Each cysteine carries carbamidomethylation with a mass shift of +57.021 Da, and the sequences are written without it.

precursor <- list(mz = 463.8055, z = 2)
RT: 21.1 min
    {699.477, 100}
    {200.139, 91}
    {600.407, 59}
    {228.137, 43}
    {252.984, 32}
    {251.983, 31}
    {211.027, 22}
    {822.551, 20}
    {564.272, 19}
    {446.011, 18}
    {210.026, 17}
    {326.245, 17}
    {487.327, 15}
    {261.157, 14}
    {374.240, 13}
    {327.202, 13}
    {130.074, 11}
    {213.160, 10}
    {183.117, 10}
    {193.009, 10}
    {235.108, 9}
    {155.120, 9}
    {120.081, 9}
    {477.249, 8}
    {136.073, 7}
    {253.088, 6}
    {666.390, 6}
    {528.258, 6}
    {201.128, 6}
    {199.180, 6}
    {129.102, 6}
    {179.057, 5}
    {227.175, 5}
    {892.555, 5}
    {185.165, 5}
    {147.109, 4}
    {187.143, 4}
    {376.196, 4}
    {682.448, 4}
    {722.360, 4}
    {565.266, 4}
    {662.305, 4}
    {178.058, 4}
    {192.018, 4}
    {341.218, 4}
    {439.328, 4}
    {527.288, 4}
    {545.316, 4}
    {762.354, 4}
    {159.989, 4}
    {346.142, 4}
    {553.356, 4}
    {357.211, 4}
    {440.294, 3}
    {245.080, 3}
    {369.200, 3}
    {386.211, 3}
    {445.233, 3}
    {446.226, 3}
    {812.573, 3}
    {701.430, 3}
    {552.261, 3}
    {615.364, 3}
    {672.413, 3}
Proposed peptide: NIVILLNK
ID confidence: secure
Modified residues: none
Formula: C43H79N11O11
Calculated mass: 925.5961 Da
Precursor error: +0.4 ppm
Bond coverage: 6 of 7
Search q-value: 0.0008
Protein match: Cry1518-35 (K9J9Z7)
Protein's organism: Bacillus thuringiensis
Peak annotations:
129.102	y1-H2O
185.165	IV-CO internal
199.180	IL-CO internal
200.139	a2
213.160	IV internal
227.175	IL internal
228.137	b2
261.157	y2
326.245	IVI internal
327.202	b3
341.218	LLN internal
357.211	y3-NH3
374.240	y3
439.328	IVIL internal
440.294	b4
487.327	y4
600.407	y5
682.448	y6-NH3
699.477	y6
812.573	y7

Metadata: Taxonomy: Bacillus thuringiensis. The proteins underwent trypsin digestion. The instrument was TripleTOF 6600.